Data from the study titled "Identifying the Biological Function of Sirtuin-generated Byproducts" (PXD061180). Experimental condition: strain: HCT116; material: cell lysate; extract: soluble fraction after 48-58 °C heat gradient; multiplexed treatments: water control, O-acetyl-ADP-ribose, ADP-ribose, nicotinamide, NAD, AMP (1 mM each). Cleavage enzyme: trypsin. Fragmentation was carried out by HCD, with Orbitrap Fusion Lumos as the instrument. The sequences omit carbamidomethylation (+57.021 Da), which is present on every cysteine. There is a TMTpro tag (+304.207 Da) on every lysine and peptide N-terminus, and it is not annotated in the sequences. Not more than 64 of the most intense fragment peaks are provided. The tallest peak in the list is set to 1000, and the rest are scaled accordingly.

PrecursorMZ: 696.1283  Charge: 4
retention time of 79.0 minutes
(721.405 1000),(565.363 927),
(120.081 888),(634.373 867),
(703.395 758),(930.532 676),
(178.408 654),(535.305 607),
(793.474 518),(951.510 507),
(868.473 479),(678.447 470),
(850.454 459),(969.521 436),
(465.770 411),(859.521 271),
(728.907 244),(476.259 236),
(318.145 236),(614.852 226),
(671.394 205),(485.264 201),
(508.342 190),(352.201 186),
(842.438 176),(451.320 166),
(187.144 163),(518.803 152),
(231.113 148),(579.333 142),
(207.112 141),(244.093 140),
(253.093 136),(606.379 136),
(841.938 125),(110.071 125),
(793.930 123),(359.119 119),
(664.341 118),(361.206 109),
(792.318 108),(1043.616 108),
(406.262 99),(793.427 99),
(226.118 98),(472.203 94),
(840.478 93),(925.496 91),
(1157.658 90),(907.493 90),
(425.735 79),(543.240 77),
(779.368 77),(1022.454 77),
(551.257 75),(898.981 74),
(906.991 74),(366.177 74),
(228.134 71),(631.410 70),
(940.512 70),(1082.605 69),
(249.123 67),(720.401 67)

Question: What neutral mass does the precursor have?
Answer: Applying (m/z − 1.00728) × 4 yields 2780.484 Da.

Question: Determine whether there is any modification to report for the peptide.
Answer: No, none.

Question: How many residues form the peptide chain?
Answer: Peptide length = 20 residues.

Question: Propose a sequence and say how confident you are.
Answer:
- TEVSFTLNEDLANIHDIGGK (99%)

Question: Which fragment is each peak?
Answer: H immonium = 110.071, F immonium = 120.081, LN internal = 228.134, FT-H2O internal = 231.113, NE internal = 244.093, FT internal = 249.123, HD internal = 253.093, NED internal = 359.119, IHD internal = 366.177, b1 = 406.262, y1 = 451.320, y6++ = 465.770, LNED internal = 472.203, y2 = 508.342, b2 = 535.305, y3 = 565.363, y8++ = 579.333, a3 = 606.379, y9++ = 614.852, b3 = 634.373, y10++ = 671.394, y4 = 678.447, b4-H2O = 703.395, y11-NH3++ = 720.401, b4 = 721.405, y11++ = 728.907, y12++ = 793.427, y5 = 793.474, y12++ isotope = 793.930, a5 = 840.478, y13-NH3++ = 841.938, y13-NH3++ isotope = 842.438, y13++ = 850.454, b5 = 868.473, y14++ = 906.991, y14++ isotope = 907.493, y6 = 930.532, b6-H2O = 951.510, b6 = 969.521, y7 = 1043.616, b7 = 1082.605, y8 = 1157.658

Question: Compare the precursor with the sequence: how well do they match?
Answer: Calculated m/z 696.1283 implies an error of 0.0 ppm.

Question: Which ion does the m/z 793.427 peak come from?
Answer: m/z 793.427 represents y12++, namely the last 12 residues (EDLANIHDIGGK), charge 2+.

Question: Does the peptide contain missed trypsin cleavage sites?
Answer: No missed cleavages.